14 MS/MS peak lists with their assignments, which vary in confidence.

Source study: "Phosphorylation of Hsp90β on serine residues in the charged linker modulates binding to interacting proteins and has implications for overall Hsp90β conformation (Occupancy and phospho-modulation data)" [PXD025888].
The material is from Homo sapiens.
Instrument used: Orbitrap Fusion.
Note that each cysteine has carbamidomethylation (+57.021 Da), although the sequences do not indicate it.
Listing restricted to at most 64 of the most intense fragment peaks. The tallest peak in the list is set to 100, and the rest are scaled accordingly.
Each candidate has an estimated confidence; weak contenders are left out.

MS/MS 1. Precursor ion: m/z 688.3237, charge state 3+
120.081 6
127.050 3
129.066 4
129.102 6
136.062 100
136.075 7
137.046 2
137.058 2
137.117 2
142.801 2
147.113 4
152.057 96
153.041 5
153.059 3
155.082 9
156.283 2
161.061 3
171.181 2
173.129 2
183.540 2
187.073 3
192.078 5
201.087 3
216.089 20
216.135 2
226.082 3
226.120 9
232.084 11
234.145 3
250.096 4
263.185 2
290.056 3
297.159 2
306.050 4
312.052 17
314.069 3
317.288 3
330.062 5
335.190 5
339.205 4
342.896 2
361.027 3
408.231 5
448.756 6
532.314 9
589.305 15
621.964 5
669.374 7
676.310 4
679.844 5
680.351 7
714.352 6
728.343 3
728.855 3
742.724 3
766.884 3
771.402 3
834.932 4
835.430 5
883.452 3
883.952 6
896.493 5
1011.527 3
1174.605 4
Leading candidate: AGAPGALS(ph)PSYDGGLHGLQSK
Confidence in the match: 98%
Monoisotopic mass: 2061.9521 Da | Protein: Transcription factor E2-alpha (TCF3, P15923) | Measured neutral mass: 2061.949 Da | Order not shown by the fragments: A1-G2, G5-S8, P9-S10, G13-L15, G17-Q19
Assigned peaks:
129.066,b2
129.102,y1-H2O
136.075,Y immonium
147.113,y1
216.135,y2-H2O
234.145,y2
297.159,b4
335.190,y6^2
448.756,y9^2
532.314,y5
621.964,y18^3
669.374,y6
679.844,y13^2
680.351,y13^2 isotope
714.352,y14-H3PO4^2
834.932,y17-H3PO4^2
835.430,y17-H3PO4^2 isotope
883.452,y18-H3PO4^2
883.952,y18-H3PO4^2 isotope
896.493,y9
1011.527,y10
1174.605,y11

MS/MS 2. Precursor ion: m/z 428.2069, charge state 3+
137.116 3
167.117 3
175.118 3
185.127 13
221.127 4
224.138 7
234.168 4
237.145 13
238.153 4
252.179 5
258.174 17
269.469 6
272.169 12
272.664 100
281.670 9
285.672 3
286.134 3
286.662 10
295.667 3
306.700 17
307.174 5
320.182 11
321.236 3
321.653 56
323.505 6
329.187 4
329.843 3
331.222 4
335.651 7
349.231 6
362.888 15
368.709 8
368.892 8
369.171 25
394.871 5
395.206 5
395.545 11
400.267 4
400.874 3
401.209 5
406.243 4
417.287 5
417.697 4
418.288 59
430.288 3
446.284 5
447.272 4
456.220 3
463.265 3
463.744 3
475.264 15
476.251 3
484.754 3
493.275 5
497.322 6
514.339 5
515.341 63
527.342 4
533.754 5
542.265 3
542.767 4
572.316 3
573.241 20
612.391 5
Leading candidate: AR(+10)S(ph)VS(ph)PPPK(+8)R(+10)
Confidence in the match: 99%
Monoisotopic mass: 1281.5990 Da | Protein: Serine/arginine-rich splicing factor 6 (SRSF6, Q13247) | Measured neutral mass: 1281.599 Da | Order not shown by the fragments: A1-R2, S3-S5
Assigned peaks:
167.117,y1-H2O
185.127,y1
221.127,b2-NH3
238.153,b2
258.174,y4^2
306.700,y5^2
307.174,b3-H3PO4
321.236,y2
331.222,int(PPK(+8))
335.651,b6-H3PO4^2
395.545,precursor-H3PO4^3
406.243,b4-H3PO4
418.288,y3
515.341,y4
573.241,b5-H3PO4
612.391,y5

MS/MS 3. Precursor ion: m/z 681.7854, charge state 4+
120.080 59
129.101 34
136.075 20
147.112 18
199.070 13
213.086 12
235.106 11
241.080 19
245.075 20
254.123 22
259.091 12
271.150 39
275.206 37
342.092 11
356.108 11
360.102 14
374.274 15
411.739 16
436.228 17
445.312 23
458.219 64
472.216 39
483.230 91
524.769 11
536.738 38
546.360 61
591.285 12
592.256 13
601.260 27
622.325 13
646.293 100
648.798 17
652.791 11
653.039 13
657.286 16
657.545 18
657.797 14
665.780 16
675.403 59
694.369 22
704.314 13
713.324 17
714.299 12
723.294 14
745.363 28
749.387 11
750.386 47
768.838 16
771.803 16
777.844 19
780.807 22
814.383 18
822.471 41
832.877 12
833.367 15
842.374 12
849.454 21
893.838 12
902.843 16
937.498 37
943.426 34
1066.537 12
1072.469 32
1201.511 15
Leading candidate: NRPDYVS(ph)EEEEDDEDFETAVKK
Confidence in the match: 99%
Monoisotopic mass: 2723.1123 Da | Protein: E3 SUMO-protein ligase RanBP2 (RANBP2, P49792) | Measured neutral mass: 2723.112 Da | Order not shown by the fragments: N1-R2, P3-D4, S7-E8
Assigned peaks:
120.080,F immonium
129.101,y1-H2O
147.112,y1
213.086,int(PD)
241.080,int(EE-H2O)
245.075,int(ED)
254.123,b2-NH3
259.091,int(EE)
271.150,b2
275.206,y2
342.092,int(EDD-H2O)
360.102,int(EDD)
374.274,y3
411.739,y7^2
445.312,y4
472.216,b8-H3PO4^2
483.230,b4
524.769,y9-H2O^2
536.738,b9-H3PO4^2
546.360,y5
591.285,y10^2
601.260,b10-H3PO4^2
646.293,b5
648.798,y11^2
657.286,precursor-H3PO4^4
657.545,precursor-H3PO4^4 isotope
657.797,precursor-H3PO4^4 2nd isotope
665.780,b11-H3PO4^2
675.403,y6
704.314,y12-H2O^2
713.324,y12^2
723.294,b12-H3PO4^2
745.363,b6
768.838,y13-H2O^2
777.844,y13^2
780.807,b13-H3PO4^2
814.383,b7-H3PO4
822.471,y7
833.367,y14-H2O^2
842.374,y14^2
902.843,b15-H3PO4^2
937.498,y8
943.426,b8-H3PO4
1066.537,y9
1072.469,b9-H3PO4
1201.511,b10-H3PO4

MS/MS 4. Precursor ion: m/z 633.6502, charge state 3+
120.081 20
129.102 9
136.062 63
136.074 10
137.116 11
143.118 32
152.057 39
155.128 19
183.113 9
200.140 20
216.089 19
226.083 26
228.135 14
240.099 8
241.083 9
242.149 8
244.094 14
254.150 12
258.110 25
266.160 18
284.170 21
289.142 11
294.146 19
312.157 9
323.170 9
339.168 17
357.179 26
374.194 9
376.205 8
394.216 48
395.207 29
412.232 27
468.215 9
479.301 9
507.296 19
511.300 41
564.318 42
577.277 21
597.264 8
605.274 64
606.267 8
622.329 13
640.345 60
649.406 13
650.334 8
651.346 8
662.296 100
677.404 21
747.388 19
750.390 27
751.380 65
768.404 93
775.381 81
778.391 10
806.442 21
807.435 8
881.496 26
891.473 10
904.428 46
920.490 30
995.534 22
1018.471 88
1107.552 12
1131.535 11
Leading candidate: R(+10)SS(ph)AIGIENIQEVQEK(+8)
Confidence in the match: 75%
Runners-up: R(+10)S(ph)SAIGIENIQEVQEK(+8) (20%)
Too few site-determining ions to place the modification firmly.
Protein: Rap1 GTPase-activating protein 1 (RAP1GAP, P47736) | Measured neutral mass: 1897.929 Da
Assigned peaks (top candidate):
137.116,y1-H2O
155.128,y1
200.140,int(NI-CO)
226.083,int(EN-H2O)
228.135,int(NI)
240.099,int(QE-H2O)
242.149,int(IQ)
244.094,int(EN)
254.150,b2
258.110,int(QE)
266.160,y2-H2O
284.170,y2
323.170,b3-H3PO4
339.168,int(IEN-H2O)
357.179,int(IEN)
394.216,b4-H3PO4
395.207,y3-NH3
412.232,y3
507.296,b5-H3PO4
511.300,y4
564.318,b6-H3PO4
577.277,a5
605.274,b5
606.267,b5 isotope
622.329,y5-H2O
640.345,y5
662.296,b6
677.404,b7-H3PO4
747.388,a7
750.390,y6-H2O
751.380,y6-NH3
768.404,y6
775.381,b7
806.442,b8-H3PO4
807.435,b8-H3PO4 isotope
881.496,y7
904.428,b8
920.490,b9-H3PO4
995.534,y8
1018.471,b9
1107.552,y9-NH3

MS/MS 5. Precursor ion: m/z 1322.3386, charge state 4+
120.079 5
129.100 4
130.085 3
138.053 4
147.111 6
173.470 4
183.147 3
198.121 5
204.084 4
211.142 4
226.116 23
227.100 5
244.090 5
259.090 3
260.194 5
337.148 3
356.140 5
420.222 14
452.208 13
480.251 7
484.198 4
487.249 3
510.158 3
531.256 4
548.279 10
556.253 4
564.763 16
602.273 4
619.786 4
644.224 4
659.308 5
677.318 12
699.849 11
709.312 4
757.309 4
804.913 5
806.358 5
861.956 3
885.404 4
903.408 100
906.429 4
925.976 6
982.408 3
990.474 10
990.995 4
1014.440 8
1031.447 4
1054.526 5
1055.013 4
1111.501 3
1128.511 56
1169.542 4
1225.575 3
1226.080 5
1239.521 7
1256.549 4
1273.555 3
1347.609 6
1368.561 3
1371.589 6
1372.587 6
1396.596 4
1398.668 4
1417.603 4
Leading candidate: no confident match
Measured neutral mass: 5285.325 Da

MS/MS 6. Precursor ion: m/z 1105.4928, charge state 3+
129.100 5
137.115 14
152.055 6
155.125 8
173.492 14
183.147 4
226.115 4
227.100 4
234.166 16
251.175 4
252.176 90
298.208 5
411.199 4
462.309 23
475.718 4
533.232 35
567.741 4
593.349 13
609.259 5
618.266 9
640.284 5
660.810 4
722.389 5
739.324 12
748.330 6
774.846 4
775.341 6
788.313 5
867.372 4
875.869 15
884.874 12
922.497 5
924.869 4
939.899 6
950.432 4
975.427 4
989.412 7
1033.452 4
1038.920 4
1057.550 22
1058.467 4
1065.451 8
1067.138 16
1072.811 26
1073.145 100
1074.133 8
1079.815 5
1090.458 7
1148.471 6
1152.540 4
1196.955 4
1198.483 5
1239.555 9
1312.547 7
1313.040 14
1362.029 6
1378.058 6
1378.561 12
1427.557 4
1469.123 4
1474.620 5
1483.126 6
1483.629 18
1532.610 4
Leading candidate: R(+10)TR(+10)EEEEDS(ph)TIEASDQVSDDTVEMPLPK(+8)
Confidence in the match: 90%
Runners-up: R(+10)TR(+10)EEEEDST(ph)IEASDQVSDDTVEMPLPK(+8) (10%)
Too few site-determining ions to place the modification firmly.
Monoisotopic mass: 3313.4539 Da | Protein: Nucleoprotein TPR (TPR, P12270) | Measured neutral mass: 3313.457 Da | Order not shown by the fragments: R1-E6, S9-E12, A13-D15, Q16-S18, T21-V22, P25-L26
Assigned peaks (top candidate):
137.115,y1-H2O
155.125,y1
234.166,y2-H2O
252.176,y2
411.199,b6^2
462.309,y4
475.718,b7^2
533.232,b8^2
567.741,b9-H3PO4^2
593.349,y5
618.266,b10-H3PO4^2
722.389,y6
739.324,b12-H3PO4^2
774.846,b13-H3PO4^2
775.341,b13-H3PO4^2 isotope
788.313,b12^2
875.869,b15-H3PO4^2
922.497,y8
924.869,b15^2
939.899,b16-H3PO4^2
950.432,b7
1065.451,b8
1072.811,precursor-H3PO4^3
1090.458,b19-H3PO4^2
1152.540,y10
1196.955,b20^2
1198.483,b21-H3PO4^2
1312.547,b23-H3PO4^2
1313.040,b23-H3PO4^2 isotope
1378.058,b24-H3PO4^2
1378.561,b24-H3PO4^2 isotope
1483.126,b26-H3PO4^2
1483.629,b26-H3PO4^2 isotope

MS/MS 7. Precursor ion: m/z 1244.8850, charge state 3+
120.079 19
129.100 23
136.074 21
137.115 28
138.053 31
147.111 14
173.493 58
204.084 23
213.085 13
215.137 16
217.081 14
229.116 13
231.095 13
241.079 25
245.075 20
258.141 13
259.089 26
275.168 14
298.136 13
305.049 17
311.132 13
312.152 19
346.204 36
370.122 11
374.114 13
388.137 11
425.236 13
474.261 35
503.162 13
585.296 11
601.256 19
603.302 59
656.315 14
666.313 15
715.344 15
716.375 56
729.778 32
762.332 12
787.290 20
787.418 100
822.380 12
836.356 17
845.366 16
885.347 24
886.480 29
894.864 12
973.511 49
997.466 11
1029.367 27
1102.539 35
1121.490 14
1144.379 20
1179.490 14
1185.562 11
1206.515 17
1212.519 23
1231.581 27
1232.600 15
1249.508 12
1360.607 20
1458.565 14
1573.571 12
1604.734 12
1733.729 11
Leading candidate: ATSRGS(ph)NSGMDSNIDLTIVEDEEEESVALEQAQK
Confidence in the match: 35%
Runners-up: ATS(ph)RGSNSGMDSNIDLTIVEDEEEESVALEQAQK (30%); ATSRGSNS(ph)GMDSNIDLTIVEDEEEESVALEQAQK (15%); AT(ph)SRGSNSGMDSNIDLTIVEDEEEESVALEQAQK (10%)
Too few site-determining ions to place the modification firmly.
Protein: Caveolae-associated protein 2 (CAVIN2, O95810) | Measured neutral mass: 3731.633 Da
Assigned peaks (top candidate):
129.100,y1-H2O
147.111,y1
215.137,int(LT)
217.081,int(ES)
229.116,y4-NH3^2
231.095,int(EE-CO)
241.079,int(EE-H2O)
245.075,int(ED)
258.141,y2-NH3
259.089,int(EE)
275.168,y2
346.204,y3
374.114,int(EDE)
474.261,y4
503.162,int(EDEE)
585.296,y5-H2O
603.302,y5
656.315,b7-H3PO4
716.375,y6
729.778,b14^2
787.290,b15^2
787.418,y7
845.366,b17-H3PO4^2
885.347,b17-H2O^2
886.480,y8
973.511,y9
1029.367,b10
1102.539,y10
1144.379,b11
1185.562,y21-H2O^2
1231.581,y11
1232.600,y11 isotope
1360.607,y12
1458.565,b14
1573.571,b15
1604.734,y14
1733.729,y15

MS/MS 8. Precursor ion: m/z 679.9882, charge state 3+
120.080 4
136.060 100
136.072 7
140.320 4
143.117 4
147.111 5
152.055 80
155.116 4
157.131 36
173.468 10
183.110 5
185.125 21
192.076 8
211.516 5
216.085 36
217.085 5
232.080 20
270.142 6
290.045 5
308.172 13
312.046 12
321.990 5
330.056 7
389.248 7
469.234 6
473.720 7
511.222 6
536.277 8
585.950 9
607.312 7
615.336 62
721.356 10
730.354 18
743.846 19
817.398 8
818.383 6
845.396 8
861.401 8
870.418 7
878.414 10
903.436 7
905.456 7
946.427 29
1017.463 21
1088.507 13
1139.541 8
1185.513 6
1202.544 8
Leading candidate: LAS(ph)SLGNLNAATDDPENKK
Confidence in the match: 50%
Runners-up: LASS(ph)LGNLNAATDDPENKK (50%)
Too few site-determining ions to place the modification firmly.
Protein: Dual specificity protein phosphatase CDC14A (CDC14A, Q9UNH5) | Measured neutral mass: 2036.943 Da
Assigned peaks (top candidate):
147.111,y1
157.131,a2
185.125,b2
308.172,y5^2
389.248,y3
469.234,int(PENK)
473.720,y8^2
615.336,y5
730.354,y6
743.846,y14^2
845.396,y7
878.414,y17-H3PO4^2
946.427,y8
1017.463,y9
1088.507,y10
1185.513,y11-NH3
1202.544,y11

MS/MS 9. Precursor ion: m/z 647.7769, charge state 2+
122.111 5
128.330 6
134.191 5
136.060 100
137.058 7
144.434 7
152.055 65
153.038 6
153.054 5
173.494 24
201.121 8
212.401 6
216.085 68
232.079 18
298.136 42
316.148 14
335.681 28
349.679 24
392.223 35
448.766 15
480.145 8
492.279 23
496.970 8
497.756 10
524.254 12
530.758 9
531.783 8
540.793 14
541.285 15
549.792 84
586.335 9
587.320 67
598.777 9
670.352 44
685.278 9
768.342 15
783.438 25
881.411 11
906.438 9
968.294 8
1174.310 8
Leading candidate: DSLIT(ph)PHVS(ph)R(+10)
Confidence in the match: 99%
Monoisotopic mass: 1293.5395 Da | Measured neutral mass: 1293.539 Da | Order not shown by the fragments: D1-L3, I4-T5, P6-R10
Assigned peaks:
298.136,b3-H2O
316.148,b3
497.756,y8-H3PO4^2
541.285,y9-H3PO4^2
587.320,y5-H3PO4
598.777,precursor-H3PO4^2
685.278,y5
768.342,y6-H3PO4
881.411,y7-H3PO4

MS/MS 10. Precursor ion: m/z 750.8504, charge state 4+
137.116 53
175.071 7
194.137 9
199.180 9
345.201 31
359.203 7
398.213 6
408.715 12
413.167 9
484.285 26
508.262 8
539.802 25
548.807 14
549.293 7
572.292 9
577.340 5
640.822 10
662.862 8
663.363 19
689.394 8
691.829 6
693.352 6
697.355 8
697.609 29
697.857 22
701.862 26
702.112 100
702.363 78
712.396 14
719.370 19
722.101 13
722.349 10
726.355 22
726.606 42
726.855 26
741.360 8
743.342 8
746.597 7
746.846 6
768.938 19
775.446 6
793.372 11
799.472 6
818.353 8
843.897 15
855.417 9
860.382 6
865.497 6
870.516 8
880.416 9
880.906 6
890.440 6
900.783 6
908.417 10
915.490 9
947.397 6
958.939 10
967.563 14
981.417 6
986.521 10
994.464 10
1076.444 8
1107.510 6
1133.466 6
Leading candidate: unknown
Measured neutral mass: 2999.372 Da

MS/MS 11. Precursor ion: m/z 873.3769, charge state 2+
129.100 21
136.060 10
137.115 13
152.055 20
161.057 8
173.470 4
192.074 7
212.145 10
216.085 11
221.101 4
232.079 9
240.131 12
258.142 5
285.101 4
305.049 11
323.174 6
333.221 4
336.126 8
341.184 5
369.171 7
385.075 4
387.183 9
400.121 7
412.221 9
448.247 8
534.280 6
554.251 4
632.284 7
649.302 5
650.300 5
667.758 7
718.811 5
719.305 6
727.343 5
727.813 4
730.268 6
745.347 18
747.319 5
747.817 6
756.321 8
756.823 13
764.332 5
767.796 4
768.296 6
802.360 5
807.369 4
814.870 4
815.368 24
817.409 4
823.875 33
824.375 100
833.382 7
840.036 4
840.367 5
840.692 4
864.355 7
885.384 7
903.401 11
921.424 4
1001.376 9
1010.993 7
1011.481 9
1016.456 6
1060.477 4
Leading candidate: R(+10)R(+10)DS(ph)DGVDGFEAEGK(+8)
Confidence in the match: 99%
Monoisotopic mass: 1744.7412 Da | Protein: Zinc finger RNA-binding protein (ZFR, Q96KR1) | Measured neutral mass: 1744.739 Da | Order not shown by the fragments: S4-D5, G6-D8, G9-E11, G14-K15
Assigned peaks:
137.115,y1-H2O
212.145,y2
323.174,y3-H2O
333.221,b2
341.184,y3
412.221,y4
448.247,b3
554.251,b10-H3PO4^2
632.284,b5-H3PO4
667.758,b11^2
718.811,b13-H3PO4^2
719.305,b13-H3PO4^2 isotope
727.343,y7-H2O
730.268,b5
745.347,y7
747.319,b14-H3PO4^2
747.817,b14-H3PO4^2 isotope
767.796,b13^2
768.296,b13^2 isotope
824.375,precursor-H3PO4^2
864.355,precursor-H2O^2
903.401,b8-H3PO4
1001.376,b8
1016.456,y10

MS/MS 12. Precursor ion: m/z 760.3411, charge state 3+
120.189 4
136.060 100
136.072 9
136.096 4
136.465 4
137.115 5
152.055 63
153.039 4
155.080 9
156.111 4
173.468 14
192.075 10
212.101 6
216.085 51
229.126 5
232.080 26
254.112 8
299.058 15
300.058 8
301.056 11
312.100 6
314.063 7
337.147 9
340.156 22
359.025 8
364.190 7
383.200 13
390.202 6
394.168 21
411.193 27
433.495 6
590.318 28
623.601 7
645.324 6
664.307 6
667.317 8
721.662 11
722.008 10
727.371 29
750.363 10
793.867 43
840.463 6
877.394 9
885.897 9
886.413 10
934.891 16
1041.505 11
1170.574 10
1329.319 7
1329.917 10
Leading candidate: PGGQAPSS(ph)PSYENSLHSLQSR
Confidence in the match: 60%
Runners-up: PGGQAPSSPS(ph)YENSLHSLQSR (35%)
Too few site-determining ions to place the modification firmly.
Protein: Transcription factor 12 (TCF12, Q99081) | Measured neutral mass: 2278.001 Da
Assigned peaks (top candidate):
136.072,Y immonium
155.080,b2
212.101,b3
340.156,b4
364.190,y6^2
383.200,a5
390.202,y3
394.168,b5-NH3
411.193,b5
590.318,y5
664.307,b8-H3PO4
667.317,y11^2
727.371,y6
750.363,y13-H2O^2
793.867,y14-H3PO4^2
840.463,y7
885.897,y16-H3PO4^2
886.413,y16-H3PO4^2 isotope
934.891,y16^2
1041.505,y9
1170.574,y10

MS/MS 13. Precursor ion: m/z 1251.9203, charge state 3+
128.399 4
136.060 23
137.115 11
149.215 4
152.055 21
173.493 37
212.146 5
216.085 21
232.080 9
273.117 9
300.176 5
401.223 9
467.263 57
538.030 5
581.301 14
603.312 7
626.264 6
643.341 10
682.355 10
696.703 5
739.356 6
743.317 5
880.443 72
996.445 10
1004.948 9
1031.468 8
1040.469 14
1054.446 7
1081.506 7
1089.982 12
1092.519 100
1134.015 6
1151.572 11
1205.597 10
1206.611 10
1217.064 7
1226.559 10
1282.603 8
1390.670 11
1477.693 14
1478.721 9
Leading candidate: K(+8)YTLENK(+8)EEGSLSDT(ph)EADAVSGQLPDPTTNPSAGK(+8)
Confidence in the match: 40%
Runners-up: K(+8)YTLENK(+8)EEGSLS(ph)DTEADAVSGQLPDPTTNPSAGK(+8) (25%); K(+8)YTLENK(+8)EEGS(ph)LSDTEADAVSGQLPDPTTNPSAGK(+8) (20%)
Too few site-determining ions to place the modification firmly.
Protein: Leucine-rich repeat-containing protein 47 (LRRC47, Q8N1G4) | Measured neutral mass: 3752.739 Da
Assigned peaks (top candidate):
137.115,y1-H2O
212.146,y2
273.117,int(SGQ)
300.176,b2
401.223,b3
467.263,y5
581.301,y6
603.312,y12^2
626.264,int(PDPTTN)
643.341,b5
682.355,y7
739.356,y15^2
880.443,y9
996.445,b17^2
1004.948,b18-H3PO4^2
1040.469,b19-H3PO4^2
1089.982,b20-H3PO4^2
1092.519,y11
1151.572,b9
1205.597,y12
1206.611,y12 isotope
1282.603,b24-H3PO4^2
1390.670,y14
1477.693,y15
1478.721,b13-NH3

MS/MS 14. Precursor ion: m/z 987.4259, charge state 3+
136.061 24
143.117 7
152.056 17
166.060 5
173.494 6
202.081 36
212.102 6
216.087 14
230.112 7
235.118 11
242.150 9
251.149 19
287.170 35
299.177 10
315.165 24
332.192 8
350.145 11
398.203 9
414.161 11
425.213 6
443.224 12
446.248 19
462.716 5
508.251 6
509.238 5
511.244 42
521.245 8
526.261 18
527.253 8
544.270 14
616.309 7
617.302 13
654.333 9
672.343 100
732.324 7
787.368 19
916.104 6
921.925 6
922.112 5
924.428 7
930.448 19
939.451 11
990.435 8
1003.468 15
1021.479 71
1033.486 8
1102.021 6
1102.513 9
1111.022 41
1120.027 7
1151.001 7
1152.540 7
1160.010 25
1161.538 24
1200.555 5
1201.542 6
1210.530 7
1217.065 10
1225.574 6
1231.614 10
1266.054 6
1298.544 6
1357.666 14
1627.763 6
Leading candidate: SGGLQTPECLS(ph)R(+10)EGS(ph)PIPHDPEFGSK(+8)
Confidence in the match: 95%
Monoisotopic mass: 2959.2579 Da | Protein: Forkhead box protein K1 (FOXK1, P85037) | Measured neutral mass: 2959.256 Da | Order not shown by the fragments: S1-G3, P7-S15, P16-I17, P21-E22, G24-K26
Assigned peaks:
202.081,b3
212.102,int(QT-H2O)
230.112,int(QT)
235.118,int(PH)
242.150,int(LQ)
287.170,a4
299.177,y3
315.165,b4
350.145,int(PHD)
425.213,b5-H2O
443.224,b5
446.248,y4
462.716,y8^2
511.244,y9^2
526.261,b6-H2O
544.270,b6
616.309,y11^2
654.333,y6-H2O
672.343,y6
787.368,y7
924.428,y8
1003.468,y9-H2O
1021.479,y9
1160.010,y20-H3PO4^2
1210.530,y21-H3PO4^2
1231.614,y11
1357.666,y13-H3PO4